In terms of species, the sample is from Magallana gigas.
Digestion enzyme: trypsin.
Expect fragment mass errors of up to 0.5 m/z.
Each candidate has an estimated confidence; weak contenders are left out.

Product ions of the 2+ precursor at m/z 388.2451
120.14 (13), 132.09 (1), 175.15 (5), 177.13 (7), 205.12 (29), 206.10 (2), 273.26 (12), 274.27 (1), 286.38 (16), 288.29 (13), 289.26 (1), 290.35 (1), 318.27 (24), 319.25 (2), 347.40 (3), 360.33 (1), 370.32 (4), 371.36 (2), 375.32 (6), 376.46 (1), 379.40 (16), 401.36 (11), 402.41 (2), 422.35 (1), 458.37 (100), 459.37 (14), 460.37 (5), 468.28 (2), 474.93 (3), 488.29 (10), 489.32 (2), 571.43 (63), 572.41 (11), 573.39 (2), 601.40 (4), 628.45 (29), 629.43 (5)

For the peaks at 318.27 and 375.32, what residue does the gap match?
Peak-to-peak difference 57.05; matches glycine (G), residue mass 57.02.

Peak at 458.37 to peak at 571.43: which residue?
The separation is 113.06, consistent with leucine or isoleucine (L/I) at residue mass 113.08.

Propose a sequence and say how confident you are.
1. FGLGLIR (almost certain, 99%)

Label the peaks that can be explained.
- y4+, 458.37
- y5+, 571.43
- y6+, 628.45
- b2+, 205.12
- b3+, 318.27
- y5++, 286.38
- parent-H2O++, 379.40
- y4+ isotope, 459.37
- y2+, 288.29
- y5+ isotope, 572.41
- y3+, 401.36
- b5+, 488.29
- a2+, 177.13
- b4+, 375.32
- y6+ isotope, 629.43
- y1+, 175.15
- b6+, 601.40
- y3+ isotope, 402.41
- b5+ isotope, 489.32
- b4+ isotope, 376.46

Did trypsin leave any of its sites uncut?
None were missed.

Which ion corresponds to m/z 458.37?
m/z 458.37 = y4+; the last 4 residues (GLIR), charge 1+.

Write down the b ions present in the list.
b2, b3, b4, b5 and b6.

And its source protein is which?
CAF17 C-terminal domain-containing protein (A0A8W8ILY7), residues 316 to 322 (shared; other genes: 1).